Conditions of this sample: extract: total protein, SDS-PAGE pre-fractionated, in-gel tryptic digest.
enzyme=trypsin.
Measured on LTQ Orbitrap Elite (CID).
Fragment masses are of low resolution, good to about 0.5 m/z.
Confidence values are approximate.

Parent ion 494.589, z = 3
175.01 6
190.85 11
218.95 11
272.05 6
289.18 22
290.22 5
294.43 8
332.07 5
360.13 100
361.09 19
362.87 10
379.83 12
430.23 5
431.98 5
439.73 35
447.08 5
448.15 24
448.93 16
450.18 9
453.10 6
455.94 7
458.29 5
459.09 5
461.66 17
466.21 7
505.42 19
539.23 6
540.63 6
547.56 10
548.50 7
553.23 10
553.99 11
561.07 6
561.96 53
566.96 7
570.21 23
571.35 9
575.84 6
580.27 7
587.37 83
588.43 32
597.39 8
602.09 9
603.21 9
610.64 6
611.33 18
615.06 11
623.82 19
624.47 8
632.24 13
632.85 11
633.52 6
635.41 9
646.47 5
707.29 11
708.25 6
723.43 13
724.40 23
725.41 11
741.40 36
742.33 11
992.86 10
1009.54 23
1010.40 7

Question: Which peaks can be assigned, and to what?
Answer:
- y1 +R, 175.01
- y2 +N, 289.18
- y3 +A, 360.13
- y5 +NL, 587.37
- y5 2+, 294.43
- y6 2+ +K(carb), 379.83
- y7 2+ +Y, 461.66
- y9 2+ +DN, 575.84
- y10 2+ +L, 632.24
- b6, 724.40
- b6 2+, 362.87
- b7 2+ +K(carb), 448.15
- b8 +N, 1009.54
- b8 2+, 505.42
- b9 2+ +L, 561.96
- b10 2+ +A, 597.39
- y6-NH3, 741.40
- y9-H2O 2+, 566.96
- b6-NH3, 707.29
- y3 13C, 361.09
- y5 13C, 588.43
- b6-NH3 13C, 708.25
- b6 13C, 725.41
- y6-NH3 13C, 742.33
- b8 13C, 1010.40

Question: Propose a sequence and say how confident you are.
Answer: FALDNYK(carb)NLANR (0.90)

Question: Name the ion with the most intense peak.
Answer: The ion at m/z 360.13 is y3, corresponding to the last 3 residues (ANR), charge 1+.

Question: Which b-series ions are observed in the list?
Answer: b6, b7, b8, b9 and b10.